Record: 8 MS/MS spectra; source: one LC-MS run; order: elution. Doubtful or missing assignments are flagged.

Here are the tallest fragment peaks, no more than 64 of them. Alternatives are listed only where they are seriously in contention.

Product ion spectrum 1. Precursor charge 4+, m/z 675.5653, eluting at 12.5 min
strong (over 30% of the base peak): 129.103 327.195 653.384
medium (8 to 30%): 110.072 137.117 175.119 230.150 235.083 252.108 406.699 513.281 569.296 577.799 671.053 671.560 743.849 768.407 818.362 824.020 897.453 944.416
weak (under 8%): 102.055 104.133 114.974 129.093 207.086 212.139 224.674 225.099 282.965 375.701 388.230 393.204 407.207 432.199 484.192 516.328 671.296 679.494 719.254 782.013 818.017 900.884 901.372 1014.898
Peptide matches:
#1 TKKDDSHSAEDSEDEKEDHKNVR, fairly high, 90%
Bonds covered: 10 of 22; Observed mass: 2698.232 Da
Labelled peaks: 102.055 (Imm-E), 110.072 (Imm-H), 175.119 (y1), 207.086 (internal SH-H2O), 212.139 (b2-H2O), 225.099 (internal SH), 230.150 (b2), 327.195 (y5 2+), 375.701 (y6-H2O 2+), 388.230 (y3), 406.699 (b7 2+), 513.281 (y8 2+), 516.328 (y4), 577.799 (y9 2+), 653.384 (y5), 671.053 (prec-H2O 4+), 671.296 (prec-NH3 4+), 768.407 (y6), 824.020 (y21 3+), 897.453 (y7), 944.416 (y16 2+)

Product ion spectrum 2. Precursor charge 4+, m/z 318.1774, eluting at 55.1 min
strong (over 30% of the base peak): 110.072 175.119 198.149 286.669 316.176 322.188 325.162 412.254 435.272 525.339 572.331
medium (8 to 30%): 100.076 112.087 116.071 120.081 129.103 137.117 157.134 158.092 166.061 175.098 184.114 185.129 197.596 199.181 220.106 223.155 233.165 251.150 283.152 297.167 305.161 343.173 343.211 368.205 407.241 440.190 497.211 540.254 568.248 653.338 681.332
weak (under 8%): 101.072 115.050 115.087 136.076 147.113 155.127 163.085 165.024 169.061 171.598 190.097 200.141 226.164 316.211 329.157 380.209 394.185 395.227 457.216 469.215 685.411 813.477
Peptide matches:
#1 QGRN[Deamidated]GAIHIFR, high, 98%
Bonds covered: 7 of 10; Observed mass: 1268.680 Da
Labelled peaks: 101.072 (a1), 110.072 (Imm-H), 112.087 (Imm-R-NH3), 120.081 (Imm-F), 157.134 (internal AI-CO), 158.092 (a2), 163.085 (b3-NH3 2+), 169.061 (b2-NH3), 171.598 (b3 2+), 175.119 (y1), 185.129 (internal AI), 220.106 (b4-H2O 2+), 223.155 (internal IH-CO), 251.150 (internal IH), 286.669 (y4 2+), 305.161 (y2-NH3), 322.188 (y2), 325.162 (b3-NH3), 329.157 (internal GRN[Deamidated]), 343.211 (y5 2+), 407.241 (y7 2+), 435.272 (y3), 440.190 (b4-NH3), 457.216 (b4), 497.211 (b5-NH3), 568.248 (b6-NH3), 572.331 (y4), 681.332 (b7-NH3), 685.411 (y5), 813.477 (y7)

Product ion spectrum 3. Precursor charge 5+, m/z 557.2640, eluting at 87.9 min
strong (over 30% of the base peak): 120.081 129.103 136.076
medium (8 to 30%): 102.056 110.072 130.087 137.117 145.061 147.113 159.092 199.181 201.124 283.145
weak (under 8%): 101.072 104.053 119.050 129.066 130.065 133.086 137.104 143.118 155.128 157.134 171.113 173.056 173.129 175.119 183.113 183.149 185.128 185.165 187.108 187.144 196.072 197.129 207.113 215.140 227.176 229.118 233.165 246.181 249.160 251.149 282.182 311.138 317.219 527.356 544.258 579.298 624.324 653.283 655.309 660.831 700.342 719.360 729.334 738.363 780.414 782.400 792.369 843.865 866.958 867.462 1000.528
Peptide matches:
#1 YFDGSGGN[Deamidated]NHAVEHYRETGYPLAVK, low, 45%
#2 YFDGSGGNN[Deamidated]HAVEHYRETGYPLAVK, low, 40%
Same sequence; the site is what is uncertain.
Observed mass: 2781.284 Da
Labelled peaks (top candidate): 102.056 (Imm-E), 110.072 (Imm-H), 120.081 (Imm-F), 129.103 (y1-H2O), 130.087 (y1-NH3), 136.076 (Imm-Y), 143.118 (internal AV-CO), 145.061 (internal GS), 147.113 (y1), 157.134 (internal LA-CO), 171.113 (internal AV), 173.056 (internal DG), 185.128 (internal LA), 201.124 (internal VE-CO), 229.118 (internal VE), 246.181 (y2), 282.182 (internal PLA), 283.145 (a2), 311.138 (b2), 317.219 (y3), 527.356 (y5), 700.342 (y18 3+), 719.360 (y19 3+), 738.363 (y20 3+), 866.958 (y15 2+), 867.462 (y15 2+ M+1)

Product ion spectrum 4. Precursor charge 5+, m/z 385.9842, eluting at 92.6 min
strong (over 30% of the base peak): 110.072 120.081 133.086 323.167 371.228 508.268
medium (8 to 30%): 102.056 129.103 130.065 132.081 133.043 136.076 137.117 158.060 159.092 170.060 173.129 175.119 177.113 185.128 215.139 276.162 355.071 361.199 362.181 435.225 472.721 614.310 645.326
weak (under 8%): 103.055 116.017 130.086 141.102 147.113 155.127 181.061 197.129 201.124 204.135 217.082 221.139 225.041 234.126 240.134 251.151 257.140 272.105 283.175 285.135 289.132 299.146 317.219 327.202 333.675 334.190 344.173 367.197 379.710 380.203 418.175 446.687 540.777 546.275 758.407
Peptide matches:
#1 C[Carbamidomethyl]KEKC[Carbamidomethyl]EGFELHFWR, high, 99%
Bonds covered: 9 of 13; Observed mass: 1924.885 Da
Labelled peaks: 102.056 (Imm-E), 110.072 (Imm-H), 120.081 (Imm-F), 133.043 (a1), 159.092 (Imm-W), 175.119 (y1), 251.151 (internal LH), 257.140 (internal HF-CO), 272.105 (b2-NH3), 285.135 (internal HF), 289.132 (b2), 323.167 (y4 2+), 344.173 (y2-NH3), 361.199 (y2), 379.710 (y5 2+), 418.175 (b3), 435.225 (y6-H2O 2+), 446.687 (b7 2+), 508.268 (y3), 546.275 (b4), 645.326 (y4), 758.407 (y5)

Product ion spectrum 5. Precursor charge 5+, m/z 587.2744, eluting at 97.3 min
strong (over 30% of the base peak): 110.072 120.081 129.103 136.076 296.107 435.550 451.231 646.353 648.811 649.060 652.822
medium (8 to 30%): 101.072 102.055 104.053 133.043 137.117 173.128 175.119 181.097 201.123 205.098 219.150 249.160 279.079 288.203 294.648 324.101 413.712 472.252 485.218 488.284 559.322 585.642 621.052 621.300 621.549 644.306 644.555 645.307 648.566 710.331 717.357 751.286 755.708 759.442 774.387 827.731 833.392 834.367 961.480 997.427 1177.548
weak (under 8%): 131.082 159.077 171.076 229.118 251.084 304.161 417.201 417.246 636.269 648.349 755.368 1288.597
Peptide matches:
#1 C[Carbamidomethyl]YQSEFGRDLEKDIRSDTSGHFER, high, 99%
Bonds covered: 12 of 23; Observed mass: 2931.336 Da
Labelled peaks: 101.072 (Imm-Q), 102.055 (Imm-E), 110.072 (Imm-H), 120.081 (Imm-F), 133.043 (a1), 136.076 (Imm-Y), 175.119 (y1), 201.123 (internal DL-CO), 205.098 (internal FG), 229.118 (internal DL), 294.648 (y4 2+), 296.107 (a2), 304.161 (y2), 324.101 (b2), 417.201 (y7 2+), 435.550 (y11 3+), 451.231 (y3), 472.252 (internal DIRS), 644.306 (y11-NH3 2+), 645.307 (y5), 652.822 (y11 2+), 710.331 (y12 2+), 755.708 (y19 3+), 774.387 (y13 2+), 827.731 (y21 3+), 833.392 (y7)

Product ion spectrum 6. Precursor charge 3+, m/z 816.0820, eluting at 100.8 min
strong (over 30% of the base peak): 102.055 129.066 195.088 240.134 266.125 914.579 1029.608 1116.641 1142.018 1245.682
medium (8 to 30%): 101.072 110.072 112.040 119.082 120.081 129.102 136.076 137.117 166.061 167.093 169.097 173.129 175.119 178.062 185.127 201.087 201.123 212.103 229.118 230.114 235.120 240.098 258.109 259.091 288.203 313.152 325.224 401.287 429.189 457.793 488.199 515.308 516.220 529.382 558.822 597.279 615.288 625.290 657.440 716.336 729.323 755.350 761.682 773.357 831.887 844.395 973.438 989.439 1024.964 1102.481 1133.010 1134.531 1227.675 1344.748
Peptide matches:
#1 GHAYSVTGAEEVESN[Deamidated]GSLQKLIR, high, 99%
Bonds covered: 19 of 22; Observed mass: 2445.224 Da
Labelled peaks: 101.072 (Imm-Q), 102.055 (Imm-E), 110.072 (Imm-H), 129.066 (internal GA), 136.076 (Imm-Y), 167.093 (a2), 173.129 (internal VT-CO), 175.119 (y1), 195.088 (b2), 201.087 (internal AE), 201.123 (internal VT), 212.103 (internal TGA-H2O), 229.118 (internal EV), 230.114 (internal TGA), 240.098 (internal GAE-H2O), 258.109 (internal GAE), 259.091 (internal EE), 266.125 (b3), 288.203 (y2), 401.287 (y3), 429.189 (b4), 457.793 (y8 2+), 515.308 (y9 2+), 516.220 (b5), 529.382 (y4), 558.822 (y10 2+), 597.279 (b6-H2O), 615.288 (b6), 657.440 (y5), 716.336 (b7), 755.350 (b8-H2O), 773.357 (b8), 844.395 (b9), 914.579 (y8), 973.438 (b10), 1029.608 (y9), 1102.481 (b11), 1116.641 (y10), 1227.675 (y11-H2O), 1245.682 (y11), 1344.748 (y12)

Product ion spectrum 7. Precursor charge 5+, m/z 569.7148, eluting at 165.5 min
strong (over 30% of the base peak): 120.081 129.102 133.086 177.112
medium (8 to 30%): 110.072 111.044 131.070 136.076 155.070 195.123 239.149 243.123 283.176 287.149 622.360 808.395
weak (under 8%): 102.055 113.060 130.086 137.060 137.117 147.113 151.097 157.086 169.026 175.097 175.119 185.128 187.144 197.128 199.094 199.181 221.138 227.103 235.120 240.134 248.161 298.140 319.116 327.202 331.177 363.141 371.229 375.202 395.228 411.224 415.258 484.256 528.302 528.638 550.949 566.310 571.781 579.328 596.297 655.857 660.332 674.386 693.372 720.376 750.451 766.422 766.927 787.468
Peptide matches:
#1 EKLC[Carbamidomethyl]FLDKVEPHATIAEIKNLFTK, fairly high, 90%
Bonds covered: 7 of 23; Observed mass: 2843.538 Da
Labelled peaks: 102.055 (a1), 110.072 (Imm-H), 120.081 (Imm-F), 129.102 (y1-H2O), 130.086 (y1-NH3), 147.113 (y1), 177.112 (b3-H2O 2+), 240.134 (b2-H2O), 248.161 (y2), 371.229 (b3), 375.202 (internal NLF), 395.228 (y3), 528.302 (y14 3+), 528.638 (y14 3+ M+1), 566.310 (prec-NH3 5+), 622.360 (y5), 750.451 (y6)

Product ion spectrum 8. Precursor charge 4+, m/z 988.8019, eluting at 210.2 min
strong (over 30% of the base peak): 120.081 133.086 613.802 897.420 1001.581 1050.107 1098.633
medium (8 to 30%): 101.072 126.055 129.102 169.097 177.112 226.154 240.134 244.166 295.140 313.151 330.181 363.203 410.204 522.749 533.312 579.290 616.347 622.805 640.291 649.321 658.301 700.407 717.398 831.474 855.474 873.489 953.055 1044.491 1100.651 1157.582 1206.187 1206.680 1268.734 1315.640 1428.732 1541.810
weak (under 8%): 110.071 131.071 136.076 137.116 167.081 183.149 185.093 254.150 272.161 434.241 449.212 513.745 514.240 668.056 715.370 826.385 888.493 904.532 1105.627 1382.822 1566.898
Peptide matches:
#1 FGHSQTPAAFLSALLPSQPPPAAVNALGLPKGVTPAGFPK, high, 99%
Bonds covered: 21 of 39; Observed mass: 3951.178 Da
Labelled peaks: 101.072 (Imm-Q), 110.071 (Imm-H), 120.081 (Imm-F), 129.102 (y1-H2O), 167.081 (internal PS-H2O), 169.097 (internal PA), 185.093 (internal PS), 226.154 (y2-H2O), 240.134 (internal PAA), 244.166 (y2), 254.150 (internal LSA-H2O), 272.161 (internal LSA), 295.140 (internal PSQ-H2O), 313.151 (internal PSQ), 363.203 (internal PPPA), 410.204 (internal PSQP), 434.241 (internal PPPAA), 449.212 (b9 2+), 513.745 (b10-H2O 2+), 514.240 (b10-NH3 2+), 522.749 (b10 2+), 533.312 (internal PPPAAV), 579.290 (b11 2+), 613.802 (b12-H2O 2+), 616.347 (y6), 622.805 (b12 2+), 640.291 (b6-H2O), 649.321 (b13-H2O 2+), 658.301 (b6), 668.056 (y21 3+), 700.407 (y22 3+), 717.398 (y7), 826.385 (b8), 855.474 (y9-H2O), 873.489 (y9), 897.420 (b9), 904.532 (y19 2+), 953.055 (y20 2+), 1001.581 (y10), 1044.491 (b10), 1050.107 (y22 2+), 1098.633 (y11), 1105.627 (y23-NH3 2+), 1157.582 (b11), 1206.187 (y25 2+), 1206.680 (y25 2+ M+1), 1268.734 (y13), 1315.640 (b13), 1428.732 (b14), 1541.810 (b15), 1566.898 (y16)

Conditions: The sample was obtained from Homo sapiens. Sample conditions: material: breast tumour tissue (FFPE) spiked with super-SILAC mix. Enzyme used for proteolysis: trypsin. Fragmentation | HCD.